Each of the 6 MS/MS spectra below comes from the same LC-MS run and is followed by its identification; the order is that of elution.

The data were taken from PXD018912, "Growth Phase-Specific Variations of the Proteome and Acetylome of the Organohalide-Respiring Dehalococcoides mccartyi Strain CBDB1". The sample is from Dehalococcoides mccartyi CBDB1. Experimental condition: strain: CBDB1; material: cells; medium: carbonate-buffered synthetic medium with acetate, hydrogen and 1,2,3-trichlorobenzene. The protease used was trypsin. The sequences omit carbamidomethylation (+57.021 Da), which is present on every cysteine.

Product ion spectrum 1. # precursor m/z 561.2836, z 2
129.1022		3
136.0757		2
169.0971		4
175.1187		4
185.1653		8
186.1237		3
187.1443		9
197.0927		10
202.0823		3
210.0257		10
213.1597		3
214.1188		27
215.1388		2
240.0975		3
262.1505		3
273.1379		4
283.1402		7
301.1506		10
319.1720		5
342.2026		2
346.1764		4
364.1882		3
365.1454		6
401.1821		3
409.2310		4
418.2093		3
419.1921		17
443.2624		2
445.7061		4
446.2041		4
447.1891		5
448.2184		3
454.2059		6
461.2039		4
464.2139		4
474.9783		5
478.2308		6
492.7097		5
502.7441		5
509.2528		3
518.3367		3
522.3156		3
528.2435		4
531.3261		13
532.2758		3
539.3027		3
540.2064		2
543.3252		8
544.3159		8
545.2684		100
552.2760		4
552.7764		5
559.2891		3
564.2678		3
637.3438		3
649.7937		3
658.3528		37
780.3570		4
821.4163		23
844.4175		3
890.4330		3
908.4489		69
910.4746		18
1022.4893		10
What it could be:
  VNSYLPEGSR (prob. 0.99)
Formula: C48H76N14O17; Intensity explained: 68%; Protein match: Acyl-CoA synthetase (cbdbA901, A0A916NV13); Species: Dehalococcoides mccartyi; Neutral mass: 1120.553 Da
Peak labels: immonium Y (136.0757) | y1 (175.1187) | a2 (186.1237) | b2-NH3 (197.0927) | int(NS) (202.0823) | b2 (214.1188) | y2 (262.1505) | y5++ (273.1379) | b3-H2O (283.1402) | b3 (301.1506) | y3 (319.1720) | int(SYL-H2O) (346.1764) | int(SYL) (364.1882) | int(NSY) (365.1454) | b4-H2O (446.2041) | b4-NH3 (447.1891) | y4 (448.2184) | b4 (464.2139) | int(NSYL) (478.2308) | y9-H2O++ (502.7441) | y5-NH3 (528.2435) | y5 (545.2684) | precursor-H2O++ (552.2760) | precursor-H2O++ isotope (552.7764) | b5-H2O (559.2891) | y6 (658.3528) | y7 (821.4163) | y8-H2O (890.4330) | y8 (908.4489) | y9 (1022.4893)

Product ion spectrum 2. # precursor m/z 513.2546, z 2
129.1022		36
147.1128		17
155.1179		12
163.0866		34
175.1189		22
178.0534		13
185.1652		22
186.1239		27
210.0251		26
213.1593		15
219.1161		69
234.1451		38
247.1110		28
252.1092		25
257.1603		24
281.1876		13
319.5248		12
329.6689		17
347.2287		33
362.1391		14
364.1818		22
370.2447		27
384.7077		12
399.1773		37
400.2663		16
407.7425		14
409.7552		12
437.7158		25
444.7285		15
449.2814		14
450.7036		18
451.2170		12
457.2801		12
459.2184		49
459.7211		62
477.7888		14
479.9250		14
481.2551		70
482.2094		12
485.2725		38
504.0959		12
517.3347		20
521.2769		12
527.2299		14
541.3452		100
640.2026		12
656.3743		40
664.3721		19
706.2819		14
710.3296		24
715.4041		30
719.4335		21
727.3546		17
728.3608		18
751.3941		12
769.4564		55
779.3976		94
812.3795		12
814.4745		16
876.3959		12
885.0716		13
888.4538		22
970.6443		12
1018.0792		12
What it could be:
  M(+15.99)VDM(+15.99)GILSK (prob. 0.99)
Formula: C42H76N10O15S2; Intensity explained: 30%; Protein match: Ribonuclease PH (rph, Q3ZYH8); Species: Dehalococcoides mccartyi; Neutral mass: 1024.495 Da
Peak labels: y1-H2O (129.1022) | y1 (147.1128) | a2 (219.1161) | y2 (234.1451) | b2 (247.1110) | y3 (347.2287) | b3 (362.1391) | precursor-CH4SO++ (481.2551) | y5 (517.3347) | y6 (664.3721) | y7-CH4SO (715.4041) | b7-CH4SO (728.3608) | y7 (779.3976)

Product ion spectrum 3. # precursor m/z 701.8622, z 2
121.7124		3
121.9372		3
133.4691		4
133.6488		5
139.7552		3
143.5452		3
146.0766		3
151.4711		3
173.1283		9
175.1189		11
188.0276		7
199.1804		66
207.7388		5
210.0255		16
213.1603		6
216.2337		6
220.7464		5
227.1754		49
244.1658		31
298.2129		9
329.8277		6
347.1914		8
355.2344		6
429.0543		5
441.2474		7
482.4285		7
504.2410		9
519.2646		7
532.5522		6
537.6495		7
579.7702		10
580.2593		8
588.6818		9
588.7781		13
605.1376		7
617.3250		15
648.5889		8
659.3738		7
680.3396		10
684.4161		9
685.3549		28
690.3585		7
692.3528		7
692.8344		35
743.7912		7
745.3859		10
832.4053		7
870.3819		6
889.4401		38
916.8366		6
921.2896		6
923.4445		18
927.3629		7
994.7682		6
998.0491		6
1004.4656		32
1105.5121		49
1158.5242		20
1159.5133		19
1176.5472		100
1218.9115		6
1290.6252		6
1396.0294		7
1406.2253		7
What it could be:
  ILATDGSQIDVDR (prob. 0.99)
Formula: C58H99N17O23; Intensity explained: 51%; Protein match: NurA domain-containing protein (cbdbA268, A0A916KLP8); Species: Dehalococcoides mccartyi; Neutral mass: 1401.710 Da
Peak labels: y1 (175.1189) | a2 (199.1804) | b2 (227.1754) | b3 (298.2129) | y4 (504.2410) | y11-H2O++ (579.7702) | y11-NH3++ (580.2593) | y11++ (588.7781) | y5 (617.3250) | y6 (745.3859) | y8 (889.4401) | y9 (1004.4656) | y10 (1105.5121) | y11-NH3 (1159.5133) | y11 (1176.5472)

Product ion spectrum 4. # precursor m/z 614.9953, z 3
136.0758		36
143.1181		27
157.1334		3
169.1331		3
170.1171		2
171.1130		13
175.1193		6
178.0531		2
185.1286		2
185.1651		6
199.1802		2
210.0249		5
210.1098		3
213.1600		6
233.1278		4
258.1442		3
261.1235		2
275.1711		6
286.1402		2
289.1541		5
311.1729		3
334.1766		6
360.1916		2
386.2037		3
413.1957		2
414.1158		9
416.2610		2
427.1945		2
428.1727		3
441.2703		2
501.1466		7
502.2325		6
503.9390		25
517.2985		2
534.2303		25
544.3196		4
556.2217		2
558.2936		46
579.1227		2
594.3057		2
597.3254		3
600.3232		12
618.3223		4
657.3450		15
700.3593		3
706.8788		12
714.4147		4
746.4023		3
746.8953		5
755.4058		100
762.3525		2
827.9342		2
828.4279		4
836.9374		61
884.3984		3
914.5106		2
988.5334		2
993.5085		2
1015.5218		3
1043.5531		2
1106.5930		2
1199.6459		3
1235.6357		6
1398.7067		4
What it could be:
  AVYPVNPNRESVLEQK (prob. 0.99)
Formula: C81H131N23O26; Intensity explained: 73%; Protein match: Acetyl-CoA synthetase (cbdbA1077, A0A916KMQ7); Species: Dehalococcoides mccartyi; Neutral mass: 1841.964 Da
Peak labels: immonium Y (136.0758) | a2 (143.1181) | b2 (171.1130) | int(VL-CO) (185.1651) | int(VL) (213.1600) | int(YP-CO) (233.1278) | y2-NH3 (258.1442) | int(YP) (261.1235) | y2 (275.1711) | int(PVN) (311.1729) | b3 (334.1766) | int(VYP) (360.1916) | y3-H2O (386.2037) | y13+++ (503.9390) | y4 (517.2985) | y14+++ (558.2936) | y10++ (600.3232) | y11++ (657.3450) | y12++ (706.8788) | y13-H2O++ (746.4023) | y13-NH3++ (746.8953) | y13++ (755.4058) | y14-H2O++ (827.9342) | y14-NH3++ (828.4279) | y14++ (836.9374) | y10 (1199.6459)

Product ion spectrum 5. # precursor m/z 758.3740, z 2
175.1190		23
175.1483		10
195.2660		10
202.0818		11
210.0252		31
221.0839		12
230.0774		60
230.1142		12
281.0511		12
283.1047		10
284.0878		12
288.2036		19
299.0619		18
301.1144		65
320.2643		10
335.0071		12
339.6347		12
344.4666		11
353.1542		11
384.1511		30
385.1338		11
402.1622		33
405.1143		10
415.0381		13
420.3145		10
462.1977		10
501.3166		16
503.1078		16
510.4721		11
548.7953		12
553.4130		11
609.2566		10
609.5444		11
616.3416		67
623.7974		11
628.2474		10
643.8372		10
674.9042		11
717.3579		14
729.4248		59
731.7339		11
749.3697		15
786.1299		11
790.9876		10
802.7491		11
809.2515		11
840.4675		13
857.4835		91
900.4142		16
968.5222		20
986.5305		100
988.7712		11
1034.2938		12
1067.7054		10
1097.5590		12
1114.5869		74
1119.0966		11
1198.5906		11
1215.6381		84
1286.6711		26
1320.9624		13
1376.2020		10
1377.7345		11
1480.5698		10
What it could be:
  NDATQEQIDNVIR (prob. 0.99)
Formula: C61H102N20O25; Intensity explained: 66%; Neutral mass: 1514.733 Da
Peak labels: y1 (175.1190) | a2 (202.0818) | b2 (230.0774) | int(TQ) (230.1142) | b3-H2O (283.1047) | b3-NH3 (284.0878) | y2 (288.2036) | b3 (301.1144) | b4-H2O (384.1511) | b4-NH3 (385.1338) | b4 (402.1622) | y4 (501.3166) | y9-H2O++ (548.7953) | y5 (616.3416) | y11++ (643.8372) | y6 (729.4248) | precursor-H2O++ (749.3697) | y7 (857.4835) | b8 (900.4142) | y8-H2O (968.5222) | y8 (986.5305) | y9-NH3 (1097.5590) | y9 (1114.5869) | y10 (1215.6381) | y11 (1286.6711)

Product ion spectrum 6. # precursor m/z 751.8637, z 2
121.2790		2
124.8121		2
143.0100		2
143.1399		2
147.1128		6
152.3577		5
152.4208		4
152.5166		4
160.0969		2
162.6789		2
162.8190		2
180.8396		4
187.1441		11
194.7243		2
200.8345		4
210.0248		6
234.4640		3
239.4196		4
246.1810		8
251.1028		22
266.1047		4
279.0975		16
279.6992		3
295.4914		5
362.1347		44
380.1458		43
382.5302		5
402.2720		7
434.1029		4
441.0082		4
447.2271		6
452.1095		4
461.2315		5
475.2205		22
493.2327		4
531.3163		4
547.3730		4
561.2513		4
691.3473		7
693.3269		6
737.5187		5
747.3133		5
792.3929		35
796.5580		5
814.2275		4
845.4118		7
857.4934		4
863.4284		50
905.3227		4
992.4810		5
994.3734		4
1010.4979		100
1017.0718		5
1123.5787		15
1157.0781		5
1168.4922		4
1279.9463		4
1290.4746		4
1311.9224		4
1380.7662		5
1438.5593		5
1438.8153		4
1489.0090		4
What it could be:
  DYTIFATCEGVVK (prob. 0.99)
Formula: C67H103N15O22S; Intensity explained: 68%; Protein match: Large ribosomal subunit protein bL27 (rpmA, Q3ZYN4); Species: Dehalococcoides mccartyi; Neutral mass: 1501.713 Da
Peak labels: y1 (147.1128) | y2 (246.1810) | a2 (251.1028) | b2 (279.0975) | b3-H2O (362.1347) | b3 (380.1458) | y4 (402.2720) | b4-H2O (475.2205) | b4 (493.2327) | y5 (531.3163) | y6 (691.3473) | b6-H2O (693.3269) | y7 (792.3929) | y8-H2O (845.4118) | y8 (863.4284) | y9-H2O (992.4810) | y9 (1010.4979) | y10 (1123.5787)